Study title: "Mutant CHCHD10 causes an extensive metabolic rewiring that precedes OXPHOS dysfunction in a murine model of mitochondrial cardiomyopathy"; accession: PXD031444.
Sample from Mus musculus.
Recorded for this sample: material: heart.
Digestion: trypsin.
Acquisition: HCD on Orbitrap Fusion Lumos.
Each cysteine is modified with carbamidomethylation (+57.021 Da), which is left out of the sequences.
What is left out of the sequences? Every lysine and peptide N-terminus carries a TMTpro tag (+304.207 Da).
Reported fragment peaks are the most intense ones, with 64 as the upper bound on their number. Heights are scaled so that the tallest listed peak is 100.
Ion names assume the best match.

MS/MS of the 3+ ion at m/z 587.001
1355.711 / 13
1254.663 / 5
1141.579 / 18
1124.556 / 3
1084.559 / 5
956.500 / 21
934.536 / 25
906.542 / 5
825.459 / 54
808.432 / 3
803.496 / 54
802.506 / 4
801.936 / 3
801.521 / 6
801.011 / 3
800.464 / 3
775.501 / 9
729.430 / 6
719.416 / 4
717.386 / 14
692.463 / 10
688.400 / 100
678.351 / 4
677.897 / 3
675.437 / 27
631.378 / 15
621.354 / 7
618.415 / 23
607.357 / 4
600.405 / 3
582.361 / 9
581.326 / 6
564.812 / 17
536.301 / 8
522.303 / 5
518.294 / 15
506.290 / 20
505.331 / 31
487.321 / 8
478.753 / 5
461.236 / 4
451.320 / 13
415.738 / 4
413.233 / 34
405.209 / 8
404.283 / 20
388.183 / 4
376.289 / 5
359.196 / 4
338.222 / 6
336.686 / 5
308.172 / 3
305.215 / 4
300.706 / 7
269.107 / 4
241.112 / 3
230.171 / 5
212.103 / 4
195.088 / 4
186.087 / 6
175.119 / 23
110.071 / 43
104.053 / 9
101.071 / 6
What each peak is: 175.119 [y1 +R], 405.209 [y3 +TE], 518.294 [y4 +L], 631.378 [y5 +L], 688.400 [y6 +G], 825.459 [y7 +H], 413.233 [y7++], 956.500 [y8 +M], 478.753 [y8++], 1084.559 [y9 +Q], 1141.579 [y10 +G], 1254.663 [y11 +L], 1355.711 [y12 +T], 404.283 [b1 +V], 505.331 [b2 +T], 618.415 [b3 +L], 675.437 [b4 +G], 803.496 [b5 +Q], 934.536 [b6 +M], 536.301 [b7++ +H], 564.812 [b8++ +G], 621.354 [b9++ +L], 677.897 [b10++ +L], 388.183 [y3-NH3], 808.432 [y7-NH3], 1124.556 [y10-NH3], 487.321 [b2-H2O], 600.405 [b3-H2O], 719.416 [b11-H2O++], 376.289 [a1], 775.501 [a5], 906.542 [a6], 581.326 [parent-NH3+++], 186.087 [internal GQ], 195.088 [internal HG], 241.112 [internal MH-CO], 269.107 [internal MH], 308.172 [internal HGL], 101.071 [immonium Q], 104.053 [immonium M], 110.071 [immonium H], 305.215 [cleaved tag]
What it could be:
1. VTLGQMHGLLTER (near certain, 99%)
Mods: only the fixed ones
Chemical formula: C70[13C]7H132N20[15N]2O22S
Calculated mass: 1757.9783 Da
Explained intensity: 82%
Bonds covered: 11 of 12
Source protein: [Pyruvate dehydrogenase [acetyl-transferring]]-phosphatase 1, mitochondrial (Pdp1, Q3UV70)
Location: 453-465
Species: Mus musculus
Precursor neutral mass: 1757.981 Da
Order not shown by the fragments: T11-E12